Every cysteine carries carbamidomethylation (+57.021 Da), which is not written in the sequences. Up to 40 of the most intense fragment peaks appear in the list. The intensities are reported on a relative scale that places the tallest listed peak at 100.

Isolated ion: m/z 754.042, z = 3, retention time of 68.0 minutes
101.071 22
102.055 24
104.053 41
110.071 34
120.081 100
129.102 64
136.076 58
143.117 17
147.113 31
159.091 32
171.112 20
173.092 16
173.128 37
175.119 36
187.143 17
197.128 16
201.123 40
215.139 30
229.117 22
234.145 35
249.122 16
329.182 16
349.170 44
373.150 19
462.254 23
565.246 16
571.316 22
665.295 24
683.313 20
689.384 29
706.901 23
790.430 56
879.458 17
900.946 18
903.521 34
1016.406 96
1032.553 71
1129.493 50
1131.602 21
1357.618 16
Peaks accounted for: 147.113 is y1 +K | 234.145 is y2 +S | 349.170 is y3 +D | 462.254 is y4 +I | 689.384 is y6 +NL | 790.430 is y7 +T | 903.521 is y8 +I | 1032.553 is y9 +E | 683.313 is b6 | 1016.406 is b9 +MSD | 1129.493 is b10 +L | 565.246 is b10^2 | 1357.618 is b12 +VE | 129.102 is y1-H2O | 665.295 is b6-H2O | 187.143 is int. IT-CO | 197.128 is int. IT-H2O | 201.123 is int. DL-CO | 215.139 is int. IT | 229.117 is int. DL | 329.182 is int. ITN | 101.071 is immonium Q | 102.055 is immonium E | 104.053 is immonium M | 110.071 is immonium H
Proposed peptides:
- HTNQTTMSDLVEITNLIDSK: 0.99
Mods: none; Chemical formula: C94H158N26O36S; Calculated mass: 2259.1053 Da; Intensity explained: 66%; Taxon: Homo sapiens; Order not fixed by the main ion series: H1-T6, M7-D9, N15-L16

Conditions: The biological material was derived from Homo sapiens. Peptides were produced with trypsin as the protease. The experiment used HCD for fragmentation.